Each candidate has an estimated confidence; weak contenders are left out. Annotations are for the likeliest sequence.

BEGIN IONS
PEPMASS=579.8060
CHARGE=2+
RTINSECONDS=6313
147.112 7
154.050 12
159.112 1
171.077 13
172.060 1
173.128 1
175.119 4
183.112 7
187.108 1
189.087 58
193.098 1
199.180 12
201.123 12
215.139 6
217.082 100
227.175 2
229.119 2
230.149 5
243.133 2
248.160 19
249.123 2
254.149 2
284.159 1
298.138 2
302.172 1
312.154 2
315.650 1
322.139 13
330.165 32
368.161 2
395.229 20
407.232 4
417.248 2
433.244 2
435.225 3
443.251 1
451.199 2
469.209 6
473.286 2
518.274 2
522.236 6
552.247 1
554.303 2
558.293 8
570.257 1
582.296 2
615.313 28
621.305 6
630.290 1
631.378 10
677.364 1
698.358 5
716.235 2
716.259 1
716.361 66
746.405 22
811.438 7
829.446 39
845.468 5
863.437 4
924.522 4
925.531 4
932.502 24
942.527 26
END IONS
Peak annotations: y1 +K at 147.11; y2 +T at 248.16; y3 +F at 395.23; y4 +Y at 558.29; y5 +G at 615.31; y6 +T at 716.36; y7 +L at 829.45; y8 +L at 942.53; b2 +SE at 217.08; b3 +L at 330.17; b4 +L at 443.25; y2-18 at 230.15; y6-18 at 698.36; y7-18 at 811.44; y8-18 at 924.52; b3-18 at 312.15; a2 at 189.09; a3 at 302.17; int LL-28 at 199.18; int LT at 215.14; int LL at 227.18; int EL at 243.13; int FT at 249.12; int TGY at 322.14; int GYF at 368.16; int LTGY at 435.23; int TGYF at 469.21; y8-18 isotope at 925.53
Best hit: SELLTGYFTK - very strong
Modifications: none
Share of listed intensity explained: 74%
Bond coverage: 8 of 9
Measured neutral mass: 1157.597 Da

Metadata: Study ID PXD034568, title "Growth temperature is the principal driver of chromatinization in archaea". Recorded for this sample: organism: Methanomassiliicoccus luminyensis; strain: DSM 25720; material: cells; extract: whole cell extract; time: 10 days growth. Proteolysis was carried out with trypsin. Data were collected with HCD fragmentation on Q Exactive.